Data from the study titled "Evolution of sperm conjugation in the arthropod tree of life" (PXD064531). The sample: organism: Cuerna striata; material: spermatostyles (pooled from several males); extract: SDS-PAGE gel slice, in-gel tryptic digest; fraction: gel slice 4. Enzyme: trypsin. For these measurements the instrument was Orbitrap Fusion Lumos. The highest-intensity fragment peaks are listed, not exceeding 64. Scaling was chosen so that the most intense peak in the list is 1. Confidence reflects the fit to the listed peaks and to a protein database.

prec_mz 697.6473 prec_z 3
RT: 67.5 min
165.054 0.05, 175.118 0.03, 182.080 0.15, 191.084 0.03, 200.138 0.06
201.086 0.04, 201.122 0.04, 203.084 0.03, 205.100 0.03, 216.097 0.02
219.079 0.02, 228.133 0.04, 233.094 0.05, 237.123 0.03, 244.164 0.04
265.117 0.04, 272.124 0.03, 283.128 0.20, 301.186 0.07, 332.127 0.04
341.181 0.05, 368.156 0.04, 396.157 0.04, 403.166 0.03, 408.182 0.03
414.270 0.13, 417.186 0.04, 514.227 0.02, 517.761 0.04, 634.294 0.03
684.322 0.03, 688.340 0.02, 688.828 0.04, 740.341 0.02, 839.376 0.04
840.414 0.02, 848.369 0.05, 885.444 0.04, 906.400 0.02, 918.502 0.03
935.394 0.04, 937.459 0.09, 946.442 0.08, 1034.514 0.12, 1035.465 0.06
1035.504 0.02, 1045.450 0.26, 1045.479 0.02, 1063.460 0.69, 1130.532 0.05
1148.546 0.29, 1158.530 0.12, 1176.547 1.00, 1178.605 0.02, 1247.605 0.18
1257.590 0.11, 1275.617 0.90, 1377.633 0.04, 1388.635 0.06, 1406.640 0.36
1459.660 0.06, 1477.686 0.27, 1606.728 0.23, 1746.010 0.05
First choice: TEHTQNHSQIVMAEAMTY
Estimated probability: 0.98
PTMs: none
Molecular formula: C87H135N25O31S2
Theoretical neutral mass: 2089.9197 Da
Mass error: +0.2 ppm
Explained intensity: 80%
Bond coverage: 12 of 17
Source protein: Cytosol aminopeptidase (g.23098, A0A1B6G7K8)
Residues whose order the peaks leave open: T1-H3, T4-H7
Labelled peaks:
165.054 0.05 n/a, 175.118 0.03 n/a, 182.080 0.15 y1, 191.084 0.03 n/a, 200.138 0.06 n/a
201.086 0.04 internal-AE, 201.122 0.04 n/a, 203.084 0.03 internal-MA, 205.100 0.03 internal-MT-CO, 216.097 0.02 internal-SQ
219.079 0.02 n/a, 228.133 0.04 n/a, 233.094 0.05 internal-MT, 237.123 0.03 n/a, 244.164 0.04 n/a
265.117 0.04 y2-H2O, 272.124 0.03 internal-AEA, 283.128 0.20 y2, 301.186 0.07 n/a, 332.127 0.04 internal-MAE
341.181 0.05 n/a, 368.156 0.04 b3, 396.157 0.04 y3-H2O, 403.166 0.03 internal-MAEA, 408.182 0.03 n/a
414.270 0.13 n/a, 417.186 0.04 n/a, 514.227 0.02 n/a, 517.761 0.04 n/a, 634.294 0.03 n/a
684.322 0.03 n/a, 688.340 0.02 n/a, 688.828 0.04 n/a, 740.341 0.02 n/a, 839.376 0.04 b15^2
840.414 0.02 n/a, 848.369 0.05 b7, 885.444 0.04 n/a, 906.400 0.02 n/a, 918.502 0.03 n/a
935.394 0.04 b8, 937.459 0.09 n/a, 946.442 0.08 b17-H2O^2, 1034.514 0.12 n/a, 1035.465 0.06 a9
1035.504 0.02 n/a, 1045.450 0.26 b9-H2O, 1045.479 0.02 n/a, 1063.460 0.69 b9, 1130.532 0.05 n/a
1148.546 0.29 a10, 1158.530 0.12 b10-H2O, 1176.547 1.00 b10, 1178.605 0.02 n/a, 1247.605 0.18 a11
1257.590 0.11 b11-H2O, 1275.617 0.90 b11, 1377.633 0.04 n/a, 1388.635 0.06 b12-H2O, 1406.640 0.36 b12
1459.660 0.06 b13-H2O, 1477.686 0.27 b13, 1606.728 0.23 b14, 1746.010 0.05 n/a